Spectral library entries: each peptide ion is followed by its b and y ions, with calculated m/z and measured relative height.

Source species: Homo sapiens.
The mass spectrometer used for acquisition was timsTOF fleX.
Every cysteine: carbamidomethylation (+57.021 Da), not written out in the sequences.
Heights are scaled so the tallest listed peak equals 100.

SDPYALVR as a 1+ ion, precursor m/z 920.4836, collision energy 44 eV
[387.2714,38] (y3)
[534.2195,46] (b5)
[647.3035,35] (b6)
[718.4246,100] (y6)
[746.3719,15] (b7)

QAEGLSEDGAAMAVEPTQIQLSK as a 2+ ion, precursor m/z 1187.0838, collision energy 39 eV
[475.2875,100] (y4)
[588.3715,63] (y5)
[830.3527,87] (b8)
[914.5306,67] (y8)
[1029.4484,76] (b11)
[1043.5731,60] (y9)
[1459.6370,13] (b15)

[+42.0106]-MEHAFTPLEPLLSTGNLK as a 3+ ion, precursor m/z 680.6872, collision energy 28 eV
[440.1598,74] (b3)
[471.7846,47] (y9++)
[485.2286,100] (b8++)
[598.2762,62] (b10++)
[619.3409,80] (y6)
[654.8183,89] (b11++)
[658.2654,27] (b5)
[711.3603,100] (b12++)
[732.4250,33] (y7)
[759.3130,35] (b6)
[856.3658,53] (b7)
[942.5618,49] (y9)
[969.4499,65] (b8)
[1098.4924,12] (b9)

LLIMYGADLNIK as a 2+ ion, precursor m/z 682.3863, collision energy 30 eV
[227.1754,43] (b2)
[340.2595,58] (b3)
[374.2398,23] (y3)
[471.3000,40] (b4)
[487.3239,59] (y4)
[602.3508,24] (y5)
[634.3633,25] (b5)
[673.3879,27] (y6)
[691.3848,16] (b6)
[730.4094,53] (y7)
[877.4488,4] (b8)
[893.4727,100] (y8)
[1024.5132,95] (y9)
[1137.5973,40] (y10)
[1217.6599,18] (b11)

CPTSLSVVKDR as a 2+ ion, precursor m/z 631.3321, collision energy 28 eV
[359.1384,53] (b3)
[418.2408,73] (y3)
[446.1704,100] (b4)
[517.3093,59] (y4)
[616.3777,10] (y5)
[646.2865,29] (b6)
[703.4097,56] (y6)
[816.4938,39] (y7)
[903.5258,48] (y8)
[1004.5735,18] (y9)

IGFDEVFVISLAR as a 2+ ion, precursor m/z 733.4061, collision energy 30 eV
[433.2082,48] (b4)
[446.2722,73] (y4)
[559.3562,69] (y5)
[562.2507,64] (b5)
[658.4246,58] (y6)
[661.3192,100] (b6)
[805.4930,52] (y7)
[808.3876,56] (b7)
[904.5615,92] (y8)
[907.4560,60] (b8)
[1033.6040,74] (y9)
[1107.5721,59] (b10)
[1148.6310,41] (y10)
[1352.7208,55] (y12)

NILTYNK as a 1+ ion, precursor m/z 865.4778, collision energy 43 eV
[341.2183,71] (b3)
[424.2191,100] (y3)
[442.2660,35] (b4)
[525.2667,84] (y4)
[605.3293,72] (b5)
[638.3508,48] (y5)
[719.3723,53] (b6)